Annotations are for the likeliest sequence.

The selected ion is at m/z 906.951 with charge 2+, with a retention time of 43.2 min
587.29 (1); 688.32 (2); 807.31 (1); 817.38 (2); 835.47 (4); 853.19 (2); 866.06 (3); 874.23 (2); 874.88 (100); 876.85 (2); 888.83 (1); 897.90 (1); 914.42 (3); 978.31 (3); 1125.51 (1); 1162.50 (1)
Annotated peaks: 978.31: y8, 587.29: b5, 688.32: b6 +T, 835.47: b7 +F, 817.38: b7-H2O, 914.42: b8-H2O
Leading candidate: [+229.1629]-AGASATFPM[+15.9949]QC[+57.0215]SALR
Confidence: possible, 50%
Next best: [+229.1629]-AGASATFP[+15.9949]MQC[+57.0215]SALR [unlikely, 10%]
Too few site-determining ions to place the modification firmly.
Neutral mass: 1811.887 Da

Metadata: The sample comes from Homo sapiens. Experimental condition: run type: fraction series; material: hiPSC-derived pancreatic endocrine cells and adult pancreatic islets (mixed in TMT pool); extract: basic pH reversed-phase peptide fraction. Protein cleavage by trypsin. The instrument was Orbitrap Fusion, and the fragmentation method was CID. Low-resolution MS/MS; allow 0.5 m/z on fragment masses.